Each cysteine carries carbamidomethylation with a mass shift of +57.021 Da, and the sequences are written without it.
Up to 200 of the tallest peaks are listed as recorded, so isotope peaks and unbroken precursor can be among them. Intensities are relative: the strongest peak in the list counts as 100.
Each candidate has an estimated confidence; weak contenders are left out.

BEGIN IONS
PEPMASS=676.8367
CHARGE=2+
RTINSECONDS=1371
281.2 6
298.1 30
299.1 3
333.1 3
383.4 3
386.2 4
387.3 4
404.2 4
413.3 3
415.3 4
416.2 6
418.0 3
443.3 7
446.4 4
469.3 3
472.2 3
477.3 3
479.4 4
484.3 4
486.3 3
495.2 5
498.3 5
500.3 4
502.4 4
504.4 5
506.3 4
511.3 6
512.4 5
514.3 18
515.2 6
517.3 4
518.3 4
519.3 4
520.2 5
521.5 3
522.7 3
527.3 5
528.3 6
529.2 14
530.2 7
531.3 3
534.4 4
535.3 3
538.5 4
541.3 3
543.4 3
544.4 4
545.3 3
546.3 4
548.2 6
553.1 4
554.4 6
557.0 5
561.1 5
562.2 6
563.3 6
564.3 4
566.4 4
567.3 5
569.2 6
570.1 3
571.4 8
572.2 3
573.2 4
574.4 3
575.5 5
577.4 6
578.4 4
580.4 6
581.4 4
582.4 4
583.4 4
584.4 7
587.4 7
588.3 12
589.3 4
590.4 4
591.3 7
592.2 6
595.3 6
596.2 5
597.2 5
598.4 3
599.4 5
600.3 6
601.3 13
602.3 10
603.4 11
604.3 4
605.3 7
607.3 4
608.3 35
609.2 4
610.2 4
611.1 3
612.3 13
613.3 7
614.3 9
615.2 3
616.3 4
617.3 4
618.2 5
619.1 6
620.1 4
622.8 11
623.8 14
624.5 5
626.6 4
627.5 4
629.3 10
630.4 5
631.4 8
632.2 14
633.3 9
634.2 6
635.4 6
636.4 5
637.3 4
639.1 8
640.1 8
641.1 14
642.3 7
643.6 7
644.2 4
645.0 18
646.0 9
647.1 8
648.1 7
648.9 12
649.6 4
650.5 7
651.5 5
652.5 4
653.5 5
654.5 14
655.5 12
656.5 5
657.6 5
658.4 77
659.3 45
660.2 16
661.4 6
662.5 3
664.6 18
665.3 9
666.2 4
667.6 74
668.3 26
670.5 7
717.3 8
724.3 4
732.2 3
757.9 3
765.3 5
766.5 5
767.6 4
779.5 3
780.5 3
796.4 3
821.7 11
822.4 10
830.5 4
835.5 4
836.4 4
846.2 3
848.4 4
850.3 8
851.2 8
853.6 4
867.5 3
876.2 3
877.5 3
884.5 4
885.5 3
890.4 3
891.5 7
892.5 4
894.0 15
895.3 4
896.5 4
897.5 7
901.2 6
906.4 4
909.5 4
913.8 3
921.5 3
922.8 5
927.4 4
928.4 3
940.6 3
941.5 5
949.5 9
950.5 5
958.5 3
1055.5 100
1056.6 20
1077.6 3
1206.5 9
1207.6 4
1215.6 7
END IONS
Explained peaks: b2 298.1, y3 404.2, y4 517.3, y5 588.3, y5 13C 589.3, y10^2 608.3, precursor-H2O^2 667.6, y6 717.3, b6 765.3, b7 836.4, b8 949.5, b8 13C 950.5, y8 958.5, y9 1055.5, y9 13C 1056.6, b9 1077.6, b10 1206.5, b10 13C 1207.6
Rank 1: HCPQLEALQEK
Confidence: near certain, 99%
Theoretical neutral mass: 1351.6554 Da
Precursor mass error: +2.5 ppm
Matched intensity: 22%
Cleavages seen: 9 of 10
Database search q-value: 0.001
Observed mass: 1351.659 Da
Residues whose order the peaks leave open: Q4-L5

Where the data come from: Instrument and fragmentation method: Orbitrap Fusion ETD, CID. Fragment m/z values are accurate only to about 0.5. Material: synthetic peptides.